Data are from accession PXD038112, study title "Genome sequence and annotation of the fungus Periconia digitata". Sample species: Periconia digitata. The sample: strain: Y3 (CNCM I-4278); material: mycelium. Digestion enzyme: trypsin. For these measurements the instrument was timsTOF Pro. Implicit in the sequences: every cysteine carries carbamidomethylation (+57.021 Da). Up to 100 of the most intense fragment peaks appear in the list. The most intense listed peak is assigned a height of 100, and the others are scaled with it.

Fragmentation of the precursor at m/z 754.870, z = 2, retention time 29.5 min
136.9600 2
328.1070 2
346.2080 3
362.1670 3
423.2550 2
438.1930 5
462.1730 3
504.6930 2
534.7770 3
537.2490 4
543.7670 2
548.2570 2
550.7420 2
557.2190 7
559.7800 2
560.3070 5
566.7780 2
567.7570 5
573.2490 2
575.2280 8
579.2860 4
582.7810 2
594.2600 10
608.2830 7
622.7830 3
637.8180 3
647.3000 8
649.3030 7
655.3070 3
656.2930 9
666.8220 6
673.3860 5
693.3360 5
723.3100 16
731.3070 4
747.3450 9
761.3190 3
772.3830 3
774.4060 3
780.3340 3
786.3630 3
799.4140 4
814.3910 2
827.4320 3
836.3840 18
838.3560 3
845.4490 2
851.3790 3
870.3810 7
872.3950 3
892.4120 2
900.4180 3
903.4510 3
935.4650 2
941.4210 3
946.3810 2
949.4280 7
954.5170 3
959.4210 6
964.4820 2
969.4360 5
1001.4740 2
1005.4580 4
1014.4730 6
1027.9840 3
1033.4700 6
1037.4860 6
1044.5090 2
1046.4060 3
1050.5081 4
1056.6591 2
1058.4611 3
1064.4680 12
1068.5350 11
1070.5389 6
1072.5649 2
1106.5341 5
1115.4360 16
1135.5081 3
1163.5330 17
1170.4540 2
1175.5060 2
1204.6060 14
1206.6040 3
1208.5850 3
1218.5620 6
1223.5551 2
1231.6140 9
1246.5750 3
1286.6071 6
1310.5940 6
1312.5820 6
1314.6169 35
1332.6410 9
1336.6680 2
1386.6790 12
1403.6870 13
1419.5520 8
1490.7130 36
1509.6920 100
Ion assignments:
y9	949.4280
y10 +D	1064.4680
y11 +V	1163.5330
y12 +F	1310.5940
b3 +VVF	346.2080
b5 +VD	560.3070
b6 +I	673.3860
b9 +GHS	954.5170
b10 +N	1068.5350
b10(2+)	534.7770
b11 +Y	1231.6140
b12 +T	1332.6410
b12(2+)	666.8220
b13 +A	1403.6870
y7-18	761.3190
y12-17(2+)	647.3000
b12-18	1314.6169
b13-17	1386.6790
b13-18(2+)	693.3360
FVD internal	362.1670
Peptide matches:
#1 VVFVDIGHSNYTAS (confidence 99%)
Chemical formula: C68H101N17O22 | Calculated monoisotopic mass: 1507.7307 Da | Share of listed intensity explained: 27% | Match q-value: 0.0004 | Source protein: Heat shock protein Hsp88 (PDIGIT_LOCUS334, A0A9W4U1M1) | Residues: 197-210 | Neutral mass: 1507.725 Da | Peptide ends: one end was not made by the enzyme | Order taken from the database: G7-S9